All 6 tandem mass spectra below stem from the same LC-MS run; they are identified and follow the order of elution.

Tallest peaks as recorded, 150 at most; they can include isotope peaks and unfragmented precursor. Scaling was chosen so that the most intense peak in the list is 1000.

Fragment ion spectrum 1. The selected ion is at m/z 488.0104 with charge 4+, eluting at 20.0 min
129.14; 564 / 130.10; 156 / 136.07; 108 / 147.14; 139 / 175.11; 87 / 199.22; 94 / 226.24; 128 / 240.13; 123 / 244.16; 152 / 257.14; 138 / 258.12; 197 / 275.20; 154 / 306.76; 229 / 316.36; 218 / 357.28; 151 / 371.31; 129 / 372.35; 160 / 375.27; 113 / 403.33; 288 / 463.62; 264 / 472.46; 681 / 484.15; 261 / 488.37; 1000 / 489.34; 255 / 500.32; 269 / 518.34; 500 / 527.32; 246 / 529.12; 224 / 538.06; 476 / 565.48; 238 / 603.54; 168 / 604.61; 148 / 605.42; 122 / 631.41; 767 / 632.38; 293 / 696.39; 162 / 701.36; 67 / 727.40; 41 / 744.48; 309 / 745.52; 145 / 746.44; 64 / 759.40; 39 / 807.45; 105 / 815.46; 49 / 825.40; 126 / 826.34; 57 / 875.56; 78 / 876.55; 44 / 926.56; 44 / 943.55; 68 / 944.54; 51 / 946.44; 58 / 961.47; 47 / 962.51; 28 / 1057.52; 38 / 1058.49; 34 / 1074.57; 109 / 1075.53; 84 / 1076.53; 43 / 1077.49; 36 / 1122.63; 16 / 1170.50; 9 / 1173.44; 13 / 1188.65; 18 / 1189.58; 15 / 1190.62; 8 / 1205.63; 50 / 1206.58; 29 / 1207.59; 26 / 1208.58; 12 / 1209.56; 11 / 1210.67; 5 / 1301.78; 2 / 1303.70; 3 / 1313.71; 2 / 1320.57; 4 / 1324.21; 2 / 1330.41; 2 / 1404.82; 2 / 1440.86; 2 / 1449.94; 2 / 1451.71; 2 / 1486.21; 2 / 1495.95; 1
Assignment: LRTFLQDSNEVTAWLR (prob. 99%)
Calculated mass: 1948.0167 Da; Cleavages seen: 7 of 15; Protein match: Spectrin beta, non-erythrocytic 5 (Sptbn5, A0A571BF02); Residues: 2709-2724
Fragment annotation:
y1: 175.11
b5++: 316.36
b3: 371.31
b8-H2O++: 472.46
b4-H2O: 500.32
b4: 518.34
y4-H2O: 527.32
y9++ or b9++: 538.06
b5: 631.41
b5 M+1: 632.38
y6-H2O: 727.40
b6: 759.40
b8-H2O: 943.55
b8-H2O M+1: 944.54
b8: 961.47
b8 M+1: 962.51
b11: 1303.70

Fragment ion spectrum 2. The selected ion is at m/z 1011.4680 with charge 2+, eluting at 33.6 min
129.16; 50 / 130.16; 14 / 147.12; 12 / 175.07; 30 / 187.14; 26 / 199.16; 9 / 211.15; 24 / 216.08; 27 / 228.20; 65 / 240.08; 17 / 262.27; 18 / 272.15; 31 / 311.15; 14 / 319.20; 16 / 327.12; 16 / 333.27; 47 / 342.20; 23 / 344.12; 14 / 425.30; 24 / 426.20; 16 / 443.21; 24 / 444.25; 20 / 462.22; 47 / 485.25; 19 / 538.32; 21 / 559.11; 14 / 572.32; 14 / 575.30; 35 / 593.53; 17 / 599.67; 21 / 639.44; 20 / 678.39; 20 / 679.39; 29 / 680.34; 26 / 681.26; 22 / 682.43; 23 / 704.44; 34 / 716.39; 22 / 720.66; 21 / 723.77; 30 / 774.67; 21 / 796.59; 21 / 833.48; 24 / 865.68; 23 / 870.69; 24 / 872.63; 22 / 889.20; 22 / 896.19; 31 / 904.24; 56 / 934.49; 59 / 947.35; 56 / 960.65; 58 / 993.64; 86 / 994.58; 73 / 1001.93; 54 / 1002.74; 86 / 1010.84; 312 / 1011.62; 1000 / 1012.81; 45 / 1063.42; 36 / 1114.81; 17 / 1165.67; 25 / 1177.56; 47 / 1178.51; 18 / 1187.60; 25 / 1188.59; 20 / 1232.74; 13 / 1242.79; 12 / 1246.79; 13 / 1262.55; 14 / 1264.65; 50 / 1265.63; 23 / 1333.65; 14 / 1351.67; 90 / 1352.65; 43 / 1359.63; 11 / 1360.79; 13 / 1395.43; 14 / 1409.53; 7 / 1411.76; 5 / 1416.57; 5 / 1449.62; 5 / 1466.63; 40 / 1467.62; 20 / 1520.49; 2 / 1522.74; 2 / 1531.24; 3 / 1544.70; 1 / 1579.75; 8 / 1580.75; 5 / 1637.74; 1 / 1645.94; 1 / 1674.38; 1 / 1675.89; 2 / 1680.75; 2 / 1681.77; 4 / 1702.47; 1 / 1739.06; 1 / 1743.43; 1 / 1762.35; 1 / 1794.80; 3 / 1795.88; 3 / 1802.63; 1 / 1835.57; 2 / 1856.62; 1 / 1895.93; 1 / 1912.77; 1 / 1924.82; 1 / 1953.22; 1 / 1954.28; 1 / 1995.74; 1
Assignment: VQNTLDSSNETEELEASR (prob. 99%)
Calculated mass: 2020.9185 Da; Cleavages seen: 16 of 17; Protein match: F-box only protein 5 (Fbxo5, Q7TSG3); Residues: 102-119
Fragment annotation:
y1: 175.07
b2-NH3: 211.15
b2: 228.20
y2: 262.27
y3: 333.27
b3: 342.20
b4-H2O: 425.30
b4: 443.21
y4: 462.22
b5-H2O: 538.32
y5: 575.30
y6: 704.44
y7: 833.48
y8: 934.49
prec-H2O++: 1002.74
y9: 1063.42
y10: 1177.56
y10 M+1: 1178.51
y11: 1264.65
y11 M+1: 1265.63
y12-H2O: 1333.65
y12: 1351.67
y12 M+1: 1352.65
y13-NH3: 1449.62
y13: 1466.63
y13 M+1: 1467.62
y14: 1579.75
y14 M+1: 1580.75
y16: 1794.80
y16 M+1: 1795.88

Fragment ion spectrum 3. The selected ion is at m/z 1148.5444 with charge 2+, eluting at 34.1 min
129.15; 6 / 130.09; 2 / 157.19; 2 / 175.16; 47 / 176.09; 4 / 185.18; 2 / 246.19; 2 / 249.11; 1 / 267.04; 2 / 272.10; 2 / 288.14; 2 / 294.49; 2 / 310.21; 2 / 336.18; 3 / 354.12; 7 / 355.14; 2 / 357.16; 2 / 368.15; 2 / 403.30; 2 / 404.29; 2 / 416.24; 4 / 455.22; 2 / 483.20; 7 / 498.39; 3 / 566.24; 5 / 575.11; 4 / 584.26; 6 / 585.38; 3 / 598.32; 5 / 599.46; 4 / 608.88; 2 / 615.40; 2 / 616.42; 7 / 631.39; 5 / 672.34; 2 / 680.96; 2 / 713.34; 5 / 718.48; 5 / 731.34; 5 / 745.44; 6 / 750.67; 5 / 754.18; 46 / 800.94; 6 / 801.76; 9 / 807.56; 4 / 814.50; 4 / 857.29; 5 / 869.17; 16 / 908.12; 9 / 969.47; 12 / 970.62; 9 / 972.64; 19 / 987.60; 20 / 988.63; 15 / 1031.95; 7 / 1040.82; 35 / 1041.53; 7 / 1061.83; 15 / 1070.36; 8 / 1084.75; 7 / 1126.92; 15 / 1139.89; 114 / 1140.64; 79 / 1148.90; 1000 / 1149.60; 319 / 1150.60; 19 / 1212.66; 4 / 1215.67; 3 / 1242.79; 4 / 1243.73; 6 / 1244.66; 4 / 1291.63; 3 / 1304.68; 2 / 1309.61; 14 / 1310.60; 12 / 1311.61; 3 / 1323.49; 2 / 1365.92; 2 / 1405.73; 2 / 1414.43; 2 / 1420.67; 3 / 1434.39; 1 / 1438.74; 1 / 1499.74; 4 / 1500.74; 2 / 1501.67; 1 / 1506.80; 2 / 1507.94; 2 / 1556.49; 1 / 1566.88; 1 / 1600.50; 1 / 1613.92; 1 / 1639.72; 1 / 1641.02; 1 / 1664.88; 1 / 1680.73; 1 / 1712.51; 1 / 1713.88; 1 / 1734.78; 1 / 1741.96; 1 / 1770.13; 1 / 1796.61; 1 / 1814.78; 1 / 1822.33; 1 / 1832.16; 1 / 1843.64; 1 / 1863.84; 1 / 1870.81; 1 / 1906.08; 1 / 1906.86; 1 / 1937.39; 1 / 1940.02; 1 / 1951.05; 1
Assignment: SEHETFKFTSDLEEGRLDR (prob. 99%)
Calculated mass: 2295.0768 Da; Cleavages seen: 10 of 18; Protein match: Signal-induced proliferation-associated 1-like protein 2 (Sipa1l2, Q80TE4); Residues: 301-319
Fragment annotation:
y1: 175.16
y2-H2O: 272.10
b3-H2O: 336.18
b3: 354.12
b3 M+1: 355.14
a4: 455.22
b4: 483.20
b5-H2O: 566.24
b5: 584.26
b5 M+1: 585.38
y5-H2O: 598.32
y5: 616.42
b6-H2O: 713.34
b6: 731.34
y6: 745.44
b15++: 869.17
y8-H2O: 969.47
y8-H2O M+1: 970.62
y8: 987.60
y8 M+1: 988.63
y17++: 1040.82
b18++: 1061.83
y9-H2O: 1084.75
prec-H2O++: 1139.89
b11-H2O: 1291.63
b11: 1309.61
b11 M+1: 1310.60
y12-NH3: 1420.67

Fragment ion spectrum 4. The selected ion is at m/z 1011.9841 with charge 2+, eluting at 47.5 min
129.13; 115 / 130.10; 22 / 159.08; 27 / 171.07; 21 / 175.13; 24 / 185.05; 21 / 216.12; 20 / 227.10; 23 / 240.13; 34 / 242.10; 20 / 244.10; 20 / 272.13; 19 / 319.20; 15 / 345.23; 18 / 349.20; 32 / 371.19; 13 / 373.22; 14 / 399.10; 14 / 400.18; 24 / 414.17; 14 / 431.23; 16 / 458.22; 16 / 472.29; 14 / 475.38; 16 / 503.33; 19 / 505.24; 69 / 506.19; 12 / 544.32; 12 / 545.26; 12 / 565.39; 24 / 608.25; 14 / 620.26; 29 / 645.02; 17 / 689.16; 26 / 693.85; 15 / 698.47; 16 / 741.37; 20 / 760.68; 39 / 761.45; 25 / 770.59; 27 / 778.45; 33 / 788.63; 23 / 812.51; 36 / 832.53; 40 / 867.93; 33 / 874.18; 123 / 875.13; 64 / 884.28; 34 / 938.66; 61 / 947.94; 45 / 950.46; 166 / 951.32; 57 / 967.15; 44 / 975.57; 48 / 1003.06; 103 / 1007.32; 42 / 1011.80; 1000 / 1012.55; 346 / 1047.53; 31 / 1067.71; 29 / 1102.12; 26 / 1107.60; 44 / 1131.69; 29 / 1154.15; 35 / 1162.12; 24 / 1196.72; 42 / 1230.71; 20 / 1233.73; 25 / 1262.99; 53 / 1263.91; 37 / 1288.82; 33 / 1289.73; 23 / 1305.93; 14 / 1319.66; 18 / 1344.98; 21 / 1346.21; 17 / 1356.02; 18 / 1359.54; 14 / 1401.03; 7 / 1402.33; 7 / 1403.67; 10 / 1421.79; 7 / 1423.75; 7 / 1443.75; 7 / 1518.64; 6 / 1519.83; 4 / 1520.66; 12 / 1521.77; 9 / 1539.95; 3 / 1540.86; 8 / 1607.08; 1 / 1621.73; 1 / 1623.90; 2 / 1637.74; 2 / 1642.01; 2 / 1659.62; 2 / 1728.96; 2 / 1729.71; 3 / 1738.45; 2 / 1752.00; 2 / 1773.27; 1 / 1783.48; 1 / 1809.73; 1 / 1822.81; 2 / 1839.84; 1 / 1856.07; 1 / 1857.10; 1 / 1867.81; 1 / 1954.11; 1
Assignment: TGLQCPSNDFKLVDGESGR (prob. 99%)
Calculated mass: 2021.9477 Da; Cleavages seen: 12 of 18; Protein match: Protein Shroom2 (Shroom2, A2ALU4); Residues: 582-600
Fragment annotation:
b2: 159.08
y1: 175.13
a3: 244.10
b3: 272.13
y3: 319.20
b4: 400.18
y4-NH3: 431.23
a5: 475.38
b5: 503.33
y5: 505.24
y5 M+1: 506.19
y10-H2O++: 545.26
y6: 620.26
b15++: 788.63
y15++: 812.51
y8: 832.53
prec-H2O++: 1003.06
y10: 1107.60
y12-NH3: 1319.66
b13: 1403.67
y13: 1423.75
b14: 1518.64
b14 M+1: 1519.83
y14: 1520.66
y14 M+1: 1521.77

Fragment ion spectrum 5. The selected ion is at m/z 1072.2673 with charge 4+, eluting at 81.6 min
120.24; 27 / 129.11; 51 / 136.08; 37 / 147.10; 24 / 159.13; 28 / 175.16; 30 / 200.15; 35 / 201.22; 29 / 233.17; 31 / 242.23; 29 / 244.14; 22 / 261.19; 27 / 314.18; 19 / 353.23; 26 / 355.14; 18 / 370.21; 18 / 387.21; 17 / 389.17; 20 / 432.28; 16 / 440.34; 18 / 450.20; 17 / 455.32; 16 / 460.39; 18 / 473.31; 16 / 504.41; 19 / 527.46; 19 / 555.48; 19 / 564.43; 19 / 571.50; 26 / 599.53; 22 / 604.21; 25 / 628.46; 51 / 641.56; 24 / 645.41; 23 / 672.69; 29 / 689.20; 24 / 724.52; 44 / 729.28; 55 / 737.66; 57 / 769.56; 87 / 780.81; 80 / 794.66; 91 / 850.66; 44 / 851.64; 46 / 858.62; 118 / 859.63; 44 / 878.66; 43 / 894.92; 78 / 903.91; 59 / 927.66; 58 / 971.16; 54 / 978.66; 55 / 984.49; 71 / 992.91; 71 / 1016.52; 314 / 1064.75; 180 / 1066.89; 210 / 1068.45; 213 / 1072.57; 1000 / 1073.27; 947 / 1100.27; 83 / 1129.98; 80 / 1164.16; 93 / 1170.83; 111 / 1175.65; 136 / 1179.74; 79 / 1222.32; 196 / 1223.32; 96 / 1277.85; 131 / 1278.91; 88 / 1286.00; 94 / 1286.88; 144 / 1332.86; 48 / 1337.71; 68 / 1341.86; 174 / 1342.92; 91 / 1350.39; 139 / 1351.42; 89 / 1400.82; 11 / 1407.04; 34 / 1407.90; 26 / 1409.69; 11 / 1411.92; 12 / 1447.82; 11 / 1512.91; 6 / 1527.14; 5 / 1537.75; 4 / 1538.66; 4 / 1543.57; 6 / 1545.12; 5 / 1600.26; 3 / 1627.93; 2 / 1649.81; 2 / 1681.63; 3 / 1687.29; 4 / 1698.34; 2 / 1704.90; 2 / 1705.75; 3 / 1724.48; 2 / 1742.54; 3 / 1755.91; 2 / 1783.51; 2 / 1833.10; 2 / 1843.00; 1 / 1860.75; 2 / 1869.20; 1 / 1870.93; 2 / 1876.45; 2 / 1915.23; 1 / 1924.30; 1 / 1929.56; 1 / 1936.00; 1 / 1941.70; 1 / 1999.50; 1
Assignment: FLQDHKEFENWLQQSENELDSMHKGGSSPEALNSLLK (prob. 98%)
Calculated mass: 4285.0386 Da; Cleavages seen: 14 of 36; Protein match: Microtubule-actin cross-linking factor 1, isoforms 1/2/3/4 (Macf1, Q9QXZ0); Residues: 3849-3885
Fragment annotation:
y1-H2O: 129.11
y1: 147.10
immonium W: 159.13
a2: 233.17
y2-H2O: 242.23
b2: 261.19
y3-H2O: 355.14
b3: 389.17
y4: 460.39
b4: 504.41
b6 or y15++: 769.56
b12++: 794.66
b13++: 858.62
y17++: 878.66
y9: 984.49
y19++: 992.91
y23++: 1222.32
y24++: 1286.00
y25++: 1350.39
y14: 1400.82
y26++: 1407.04
y18: 1870.93

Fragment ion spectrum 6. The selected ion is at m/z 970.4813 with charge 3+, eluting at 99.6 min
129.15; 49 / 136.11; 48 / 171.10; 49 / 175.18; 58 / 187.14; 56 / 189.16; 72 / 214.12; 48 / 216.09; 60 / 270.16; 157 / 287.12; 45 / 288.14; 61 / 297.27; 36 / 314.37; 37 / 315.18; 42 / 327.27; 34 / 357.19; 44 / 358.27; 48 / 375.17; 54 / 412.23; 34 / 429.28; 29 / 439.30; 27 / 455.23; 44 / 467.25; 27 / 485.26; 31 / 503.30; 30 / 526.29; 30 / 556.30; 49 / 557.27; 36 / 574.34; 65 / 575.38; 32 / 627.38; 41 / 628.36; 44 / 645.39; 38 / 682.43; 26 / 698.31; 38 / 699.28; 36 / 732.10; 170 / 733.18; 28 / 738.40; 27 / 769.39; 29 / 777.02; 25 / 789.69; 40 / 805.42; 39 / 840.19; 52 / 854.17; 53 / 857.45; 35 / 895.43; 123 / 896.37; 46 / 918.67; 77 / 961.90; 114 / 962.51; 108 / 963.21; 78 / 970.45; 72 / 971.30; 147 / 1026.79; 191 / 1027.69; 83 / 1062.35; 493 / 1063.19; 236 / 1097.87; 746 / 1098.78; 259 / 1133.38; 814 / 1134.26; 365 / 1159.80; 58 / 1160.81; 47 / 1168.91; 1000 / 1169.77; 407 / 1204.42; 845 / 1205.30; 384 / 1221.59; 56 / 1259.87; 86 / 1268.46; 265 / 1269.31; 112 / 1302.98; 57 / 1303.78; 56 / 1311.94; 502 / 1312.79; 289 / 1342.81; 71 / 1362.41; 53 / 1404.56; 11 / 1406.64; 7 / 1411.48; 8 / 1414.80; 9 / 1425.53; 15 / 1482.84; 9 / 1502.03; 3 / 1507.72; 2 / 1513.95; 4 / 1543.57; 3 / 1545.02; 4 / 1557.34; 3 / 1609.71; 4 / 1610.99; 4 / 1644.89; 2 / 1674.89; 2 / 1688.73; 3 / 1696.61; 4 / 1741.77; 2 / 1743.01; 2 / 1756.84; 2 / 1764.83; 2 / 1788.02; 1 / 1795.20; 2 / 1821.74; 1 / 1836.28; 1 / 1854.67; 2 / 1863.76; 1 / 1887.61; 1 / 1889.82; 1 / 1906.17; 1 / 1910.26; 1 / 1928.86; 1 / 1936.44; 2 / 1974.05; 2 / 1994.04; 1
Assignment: TSVSQAAAAAESEEDFLRQLGVTEMLR (prob. 99%)
Calculated mass: 2908.4237 Da; Cleavages seen: 13 of 26; Protein match: Tubulin polyglutamylase complex subunit 1 (Tpgs1, Q99MS8); Residues: 35-61
Fragment annotation:
b2-H2O: 171.10
y1: 175.18
b2: 189.16
b3-H2O or y2-H2O: 270.16
b4-H2O: 357.19
b4: 375.17
b5-H2O: 485.26
b5: 503.30
b6-H2O: 556.30
b6: 574.34
b6 M+1: 575.38
b7-H2O: 627.38
b7-NH3: 628.36
b7: 645.39
b8-H2O: 698.31
y12++ or y19+++: 732.10
b9-H2O: 769.39
y13++: 789.69
y7: 805.42
y14++: 854.17
y16++: 961.90
y17++: 1026.79
y18++: 1062.35
y19++: 1097.87
y20++: 1133.38
y21++: 1168.91
y22++: 1204.42
y23++: 1268.46
y24++ or b25++: 1311.94

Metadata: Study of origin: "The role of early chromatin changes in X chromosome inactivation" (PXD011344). The sample derives from Mus musculus. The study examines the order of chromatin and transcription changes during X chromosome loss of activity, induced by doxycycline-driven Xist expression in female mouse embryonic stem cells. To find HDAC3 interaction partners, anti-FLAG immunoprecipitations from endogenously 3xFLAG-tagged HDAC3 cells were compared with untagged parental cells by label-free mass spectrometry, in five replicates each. Conditions of this sample: strain: TX1072 female embryonic stem cell line or derived clone; material: embryonic stem cell nuclear extract; extract: anti-FLAG immunoprecipitation, on-bead digest. The digest was prepared with trypsin. Which instrument and fragmentation? Orbitrap Fusion and HCD. Fragment m/z values are accurate only to about 0.5.